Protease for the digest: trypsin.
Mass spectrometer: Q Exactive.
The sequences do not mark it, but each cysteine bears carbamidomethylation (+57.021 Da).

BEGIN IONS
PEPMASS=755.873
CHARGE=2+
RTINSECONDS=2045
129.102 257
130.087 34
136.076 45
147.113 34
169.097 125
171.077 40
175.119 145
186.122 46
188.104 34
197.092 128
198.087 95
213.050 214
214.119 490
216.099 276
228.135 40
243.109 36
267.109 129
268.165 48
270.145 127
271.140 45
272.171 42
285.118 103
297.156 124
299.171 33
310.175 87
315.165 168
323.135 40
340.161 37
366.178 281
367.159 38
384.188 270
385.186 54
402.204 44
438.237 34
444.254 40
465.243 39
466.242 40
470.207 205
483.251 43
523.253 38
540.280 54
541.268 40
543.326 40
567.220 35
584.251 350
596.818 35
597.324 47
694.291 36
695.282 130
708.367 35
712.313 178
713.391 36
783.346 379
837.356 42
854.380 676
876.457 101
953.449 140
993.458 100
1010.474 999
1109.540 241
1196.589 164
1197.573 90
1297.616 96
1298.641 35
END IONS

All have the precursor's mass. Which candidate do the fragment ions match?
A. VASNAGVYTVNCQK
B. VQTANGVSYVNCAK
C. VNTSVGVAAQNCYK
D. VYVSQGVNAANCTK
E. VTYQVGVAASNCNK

(C)

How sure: 99%
Fragment assignments: y1-H2O at 129.102, y1-NH3 at 130.087, imm. Y at 136.076, y1 at 147.113, a2 at 186.122, NT-CO internal at 188.104, b2-NH3 at 197.092, NT-H2O internal at 198.087, b2 at 214.119, NT internal at 216.099, GVA internal at 228.135, QN internal at 243.109, AAQ internal at 271.140, b3-H2O at 297.156, GVAA internal at 299.171, y2 at 310.175, b3 at 315.165, b4-H2O at 384.188, AAQN internal at 385.186, b4 at 402.204, y3 at 470.207, b5-H2O at 483.251, b6-H2O at 540.280, b6-NH3 at 541.268, y4-NH3 at 567.220, y4 at 584.251, y5-NH3 at 695.282, y5 at 712.313, y6 at 783.346, y7-NH3 at 837.356, y7 at 854.380, y8 at 953.449, y9-NH3 at 993.458, y9 at 1010.474, y10 at 1109.540, y11 at 1196.589, y12 at 1297.616